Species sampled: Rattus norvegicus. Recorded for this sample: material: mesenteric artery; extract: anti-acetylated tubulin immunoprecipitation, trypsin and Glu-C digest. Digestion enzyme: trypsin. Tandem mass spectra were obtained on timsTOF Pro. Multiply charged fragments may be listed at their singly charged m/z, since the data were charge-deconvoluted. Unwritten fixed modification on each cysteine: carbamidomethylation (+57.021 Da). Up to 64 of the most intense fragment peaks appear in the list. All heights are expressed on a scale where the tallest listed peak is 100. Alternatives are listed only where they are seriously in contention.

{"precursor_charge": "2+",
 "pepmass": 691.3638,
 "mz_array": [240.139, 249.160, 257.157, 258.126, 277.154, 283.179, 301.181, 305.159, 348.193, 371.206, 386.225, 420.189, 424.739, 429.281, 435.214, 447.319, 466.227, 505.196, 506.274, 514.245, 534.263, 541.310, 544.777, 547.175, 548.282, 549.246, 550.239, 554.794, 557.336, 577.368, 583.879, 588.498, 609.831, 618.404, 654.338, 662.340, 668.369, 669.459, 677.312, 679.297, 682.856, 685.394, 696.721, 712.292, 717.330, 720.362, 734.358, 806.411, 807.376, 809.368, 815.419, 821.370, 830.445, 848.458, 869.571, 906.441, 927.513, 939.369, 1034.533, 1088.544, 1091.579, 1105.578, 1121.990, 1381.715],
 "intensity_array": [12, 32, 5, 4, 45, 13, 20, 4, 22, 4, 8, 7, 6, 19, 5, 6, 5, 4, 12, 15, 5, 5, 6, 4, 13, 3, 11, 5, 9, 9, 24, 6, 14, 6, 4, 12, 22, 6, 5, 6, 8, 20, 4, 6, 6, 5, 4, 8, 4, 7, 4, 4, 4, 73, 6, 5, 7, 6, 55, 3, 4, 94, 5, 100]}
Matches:
* YIAWYQQKPGK (prob. 0.70)
* YLAWYQQKPGK (prob. 0.25)
Fragment annotation (top candidate): 301.181 -> y(3), 429.281 -> y(4), 557.336 -> y(5), 685.394 -> y(6), 848.458 -> y(7), 424.739 -> y(7)^2, 1034.533 -> y(8), 1105.578 -> y(9), 609.831 -> y(10)^2, 277.154 -> b(2), 348.193 -> b(3), 534.263 -> b(4), 668.369 -> y(6)-NH3, 1088.544 -> y(9)-NH3, 544.777 -> y(9)-NH3^2, 807.376 -> b(6)-H2O, 249.160 -> a(2), 506.274 -> a(4), 682.856 -> precursor-NH3^2, 1381.715 -> precursor, 257.157 -> int(QK), 371.206 -> int(IAW), 548.282 -> int(YQQK), 549.246 -> int(AWYQ)